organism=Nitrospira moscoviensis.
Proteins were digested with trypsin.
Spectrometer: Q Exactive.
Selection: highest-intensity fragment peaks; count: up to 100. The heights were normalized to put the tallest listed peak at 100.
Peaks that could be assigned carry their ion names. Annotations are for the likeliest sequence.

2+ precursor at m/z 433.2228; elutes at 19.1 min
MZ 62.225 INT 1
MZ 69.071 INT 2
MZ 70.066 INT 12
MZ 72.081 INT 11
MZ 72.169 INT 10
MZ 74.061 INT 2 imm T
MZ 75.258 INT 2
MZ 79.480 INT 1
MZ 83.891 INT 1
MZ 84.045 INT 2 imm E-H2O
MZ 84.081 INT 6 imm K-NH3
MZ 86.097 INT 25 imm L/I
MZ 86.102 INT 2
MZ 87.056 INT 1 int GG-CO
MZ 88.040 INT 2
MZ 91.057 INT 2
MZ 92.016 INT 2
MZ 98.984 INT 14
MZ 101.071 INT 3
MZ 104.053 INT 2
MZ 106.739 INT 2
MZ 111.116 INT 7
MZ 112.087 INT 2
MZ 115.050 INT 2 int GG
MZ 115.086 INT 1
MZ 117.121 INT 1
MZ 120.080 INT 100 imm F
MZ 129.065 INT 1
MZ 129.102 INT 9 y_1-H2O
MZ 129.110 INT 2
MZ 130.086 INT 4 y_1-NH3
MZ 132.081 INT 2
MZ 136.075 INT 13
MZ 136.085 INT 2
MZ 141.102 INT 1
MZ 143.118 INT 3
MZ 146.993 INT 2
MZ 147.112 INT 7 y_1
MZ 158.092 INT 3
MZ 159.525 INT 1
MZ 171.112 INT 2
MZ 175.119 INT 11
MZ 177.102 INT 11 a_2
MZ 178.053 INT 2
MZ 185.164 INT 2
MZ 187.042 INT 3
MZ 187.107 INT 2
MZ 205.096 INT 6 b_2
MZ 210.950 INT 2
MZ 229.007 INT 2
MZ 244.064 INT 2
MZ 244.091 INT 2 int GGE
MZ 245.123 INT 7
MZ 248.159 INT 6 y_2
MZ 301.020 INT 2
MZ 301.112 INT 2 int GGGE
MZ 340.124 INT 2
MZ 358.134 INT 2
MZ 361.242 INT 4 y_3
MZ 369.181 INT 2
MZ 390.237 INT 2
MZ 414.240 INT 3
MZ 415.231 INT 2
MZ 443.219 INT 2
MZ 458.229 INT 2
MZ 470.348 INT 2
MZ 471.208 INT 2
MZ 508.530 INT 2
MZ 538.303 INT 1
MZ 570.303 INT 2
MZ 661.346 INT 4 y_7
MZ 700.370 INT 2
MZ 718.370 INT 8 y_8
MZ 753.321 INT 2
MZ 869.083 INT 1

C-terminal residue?
Lysine [K].

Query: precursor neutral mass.
864.431 Da = 2 × (m/z − 1.00728).

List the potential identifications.
FGGGGELTK (confident)

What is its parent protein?
Transcriptional regulator, AraC family (NITMOv2_1714, A0A0K2GB84), residues 116 to 124.